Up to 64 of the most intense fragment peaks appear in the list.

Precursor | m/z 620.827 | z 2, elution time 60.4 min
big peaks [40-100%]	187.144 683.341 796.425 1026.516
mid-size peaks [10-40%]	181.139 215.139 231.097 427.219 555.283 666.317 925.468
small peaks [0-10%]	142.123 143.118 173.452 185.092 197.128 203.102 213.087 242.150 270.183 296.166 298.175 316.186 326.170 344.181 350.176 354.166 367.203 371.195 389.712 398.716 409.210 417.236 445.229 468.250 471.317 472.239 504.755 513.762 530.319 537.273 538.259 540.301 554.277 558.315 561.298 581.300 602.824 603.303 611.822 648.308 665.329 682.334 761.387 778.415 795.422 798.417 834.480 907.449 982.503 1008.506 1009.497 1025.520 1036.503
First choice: TLTEIQSTADR(+6) (99%)
Theoretical neutral mass: 1239.6402 Da
Share of listed intensity explained: 93%
Cleavages seen: 9 of 10
Precursor neutral mass: 1239.639 Da
Stretches of unproven order: T1-L2
Fragment assignments:
| m/z | ion |
|---|---|
| 181.139 | y1 |
| 187.144 | a2 |
| 197.128 | b2-H2O |
| 203.102 | int TE-CO |
| 213.087 | int TE-H2O |
| 215.139 | b2 |
| 231.097 | int TE |
| 242.150 | int IQ |
| 296.166 | y2 |
| 298.175 | b3-H2O |
| 316.186 | b3 |
| 326.170 | int LTE-H2O |
| 344.181 | int LTE |
| 350.176 | y3-NH3 |
| 367.203 | y3 |
| 371.195 | int EIQ |
| 389.712 | y7-H2O²⁺ |
| 398.716 | y7²⁺ |
| 417.236 | a4 |
| 427.219 | b4-H2O |
| 445.229 | b4 |
| 468.250 | y4 |
| 472.239 | int TEIQ |
| 504.755 | y9-H2O²⁺ |
| 513.762 | y9²⁺ |
| 530.319 | a5 |
| 537.273 | y5-H2O |
| 538.259 | y5-NH3 |
| 540.301 | b5-H2O |
| 555.283 | y5 |
| 558.315 | b5 |
| 561.298 | y10-H2O²⁺ |
| 611.822 | parent-H2O²⁺ |
| 665.329 | y6-H2O |
| 666.317 | y6-NH3 |
| 683.341 | y6 |
| 778.415 | y7-H2O |
| 796.425 | y7 |
| 907.449 | y8-H2O |
| 925.468 | y8 |
| 1008.506 | y9-H2O |
| 1009.497 | y9-NH3 |
| 1026.516 | y9 |

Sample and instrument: Proteolytic enzyme: trypsin. Recorded with HCD fragmentation (instrument: Orbitrap Fusion).